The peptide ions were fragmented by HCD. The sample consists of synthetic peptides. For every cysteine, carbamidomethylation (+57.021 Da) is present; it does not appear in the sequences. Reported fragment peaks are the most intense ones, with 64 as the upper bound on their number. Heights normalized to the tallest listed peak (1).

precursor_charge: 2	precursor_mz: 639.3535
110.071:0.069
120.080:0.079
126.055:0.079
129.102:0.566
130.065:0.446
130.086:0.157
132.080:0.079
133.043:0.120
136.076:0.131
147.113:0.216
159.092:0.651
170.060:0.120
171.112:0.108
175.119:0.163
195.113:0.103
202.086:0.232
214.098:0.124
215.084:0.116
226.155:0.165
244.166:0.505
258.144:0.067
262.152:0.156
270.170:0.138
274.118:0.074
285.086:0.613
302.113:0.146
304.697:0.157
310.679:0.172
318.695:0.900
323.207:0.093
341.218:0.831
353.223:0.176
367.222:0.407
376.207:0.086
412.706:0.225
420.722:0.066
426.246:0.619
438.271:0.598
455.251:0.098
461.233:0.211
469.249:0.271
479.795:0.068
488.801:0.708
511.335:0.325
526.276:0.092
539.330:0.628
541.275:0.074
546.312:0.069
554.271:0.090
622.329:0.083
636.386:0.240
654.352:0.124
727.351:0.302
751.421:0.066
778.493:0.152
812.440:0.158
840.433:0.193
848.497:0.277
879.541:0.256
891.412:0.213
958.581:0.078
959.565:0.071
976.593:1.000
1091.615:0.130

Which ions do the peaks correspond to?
[(147.113, "y(1)+"), (244.166, "y(2)+"), (341.218, "y(3)+"), (438.271, "y(4)+"), (778.493, "y(7)+"), (879.541, "y(8)+"), (976.593, "y(9)+"), (488.801, "y(9)++"), (1091.615, "y(10)+"), (546.312, "y(10)++"), (302.113, "b(2)+"), (727.351, "b(6)+"), (840.433, "b(7)+"), (420.722, "b(7)++"), (469.249, "b(8)++"), (129.102, "y(1)-H2O+"), (130.086, "y(1)-NH3+"), (226.155, "y(2)-H2O+"), (323.207, "y(3)-H2O+"), (958.581, "y(9)-H2O+"), (959.565, "y(9)-NH3+"), (479.795, "y(9)-H2O++"), (274.118, "a(2)+"), (812.440, "a(7)+"), (195.113, "int PP"), (426.246, "int PTAR"), (539.330, "int PTARI"), (636.386, "int PTARIP"), (159.092, "immonium W")]

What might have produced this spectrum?
WDPTARIPPPK (very high)

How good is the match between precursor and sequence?
The theoretical value, m/z 639.3537, yields a relative error of -0.3 ppm.

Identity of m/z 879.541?
m/z 879.541 = y(8)+; the last 8 residues (TARIPPPK), charge 1+.

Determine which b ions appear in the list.
b2, b6, b7 and b8.

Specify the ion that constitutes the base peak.
The peak at m/z 976.593 is y(9)+: the last 9 residues (PTARIPPPK), charge 1+.